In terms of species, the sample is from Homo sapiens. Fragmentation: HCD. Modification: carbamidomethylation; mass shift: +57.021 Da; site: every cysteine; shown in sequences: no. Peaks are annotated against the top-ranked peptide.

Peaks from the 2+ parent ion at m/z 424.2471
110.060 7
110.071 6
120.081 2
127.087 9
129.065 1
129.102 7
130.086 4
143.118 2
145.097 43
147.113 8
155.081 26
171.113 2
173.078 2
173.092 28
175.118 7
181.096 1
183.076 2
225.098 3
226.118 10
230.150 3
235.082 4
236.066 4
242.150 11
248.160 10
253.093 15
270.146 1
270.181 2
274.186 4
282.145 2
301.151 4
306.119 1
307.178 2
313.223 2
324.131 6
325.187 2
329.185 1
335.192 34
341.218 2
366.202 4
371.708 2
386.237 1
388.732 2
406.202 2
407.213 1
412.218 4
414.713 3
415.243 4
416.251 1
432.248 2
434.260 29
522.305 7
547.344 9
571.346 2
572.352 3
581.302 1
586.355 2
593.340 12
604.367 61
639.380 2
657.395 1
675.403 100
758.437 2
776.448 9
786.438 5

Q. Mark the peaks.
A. [(147.11, "y1"), (248.16, "y2"), (335.19, "y3"), (434.26, "y4"), (547.34, "y5"), (604.37, "y6"), (675.40, "y7"), (776.45, "y8"), (388.73, "y8++"), (173.09, "b2"), (301.15, "b4"), (129.10, "y1-H2O"), (130.09, "y1-NH3"), (230.15, "y2-H2O"), (416.25, "y4-H2O"), (586.36, "y6-H2O"), (657.40, "y7-H2O"), (758.44, "y8-H2O"), (155.08, "b2-H2O"), (226.12, "b3-H2O"), (145.10, "a2"), (415.24, "precursor-H2O++"), (129.07, "int AG"), (143.12, "int GI-CO"), (171.11, "int GI"), (242.15, "int AGI"), (270.18, "int GIV"), (341.22, "int AGIV")]

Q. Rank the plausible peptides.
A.
- ATAGIVSTK | 0.99

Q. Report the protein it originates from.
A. Serine protease HTRA4 (HTRA4, P83105), residues 290 to 298.

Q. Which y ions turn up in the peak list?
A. y1, y2, y3, y4, y5, y6, y7 and y8.

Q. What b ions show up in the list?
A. b2 and b4.